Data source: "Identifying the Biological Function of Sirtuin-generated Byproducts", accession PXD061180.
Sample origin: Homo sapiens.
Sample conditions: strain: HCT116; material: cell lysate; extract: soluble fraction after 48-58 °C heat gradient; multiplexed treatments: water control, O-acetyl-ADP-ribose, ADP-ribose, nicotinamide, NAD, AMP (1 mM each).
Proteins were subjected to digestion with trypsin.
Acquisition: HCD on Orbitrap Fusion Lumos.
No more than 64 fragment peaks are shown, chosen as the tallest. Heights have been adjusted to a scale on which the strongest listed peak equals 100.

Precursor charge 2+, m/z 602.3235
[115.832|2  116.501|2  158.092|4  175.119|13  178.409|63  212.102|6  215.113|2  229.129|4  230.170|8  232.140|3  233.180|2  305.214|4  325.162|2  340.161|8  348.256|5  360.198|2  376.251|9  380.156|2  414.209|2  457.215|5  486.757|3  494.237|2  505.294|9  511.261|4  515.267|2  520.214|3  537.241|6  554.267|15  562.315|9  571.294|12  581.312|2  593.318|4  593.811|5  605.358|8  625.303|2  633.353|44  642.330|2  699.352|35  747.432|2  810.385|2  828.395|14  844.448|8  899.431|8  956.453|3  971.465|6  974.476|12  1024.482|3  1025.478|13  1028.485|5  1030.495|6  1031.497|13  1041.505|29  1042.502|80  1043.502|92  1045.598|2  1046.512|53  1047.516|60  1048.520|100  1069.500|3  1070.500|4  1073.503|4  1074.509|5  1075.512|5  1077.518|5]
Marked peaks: 175.119 [y1], 232.140 [y2], 360.198 [y3], 571.294 [y5], 642.330 [y6], 699.352 [y7], 828.395 [y8], 376.251 [b1], 505.294 [b2], 562.315 [b3], 633.353 [b4], 844.448 [b6], 158.092 [y1-NH3], 215.113 [y2-NH3], 457.215 [y4-NH3], 554.267 [y5-NH3], 625.303 [y6-NH3], 810.385 [y8-H2O], 348.256 [a1], 605.358 [a4], 593.318 [precursor-H2O(2+)], 593.811 [precursor-NH3(2+)], 340.161 [internal-PNQ], 305.214 [cleaved tag]
Sequences that fit:
1. (tmtpro)-AEGAPNQGR (prob. 0.99)
Modified residues: a TMTpro tag on the N-terminus; Formula: C43[13C]7H83N15[15N]2O17; Precursor mass error: -0.3 ppm; Bond coverage: 7 of 8; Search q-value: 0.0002; Taxon: Homo sapiens; Measured neutral mass: 1202.632 Da; Residues the ladder does not order: P5-N6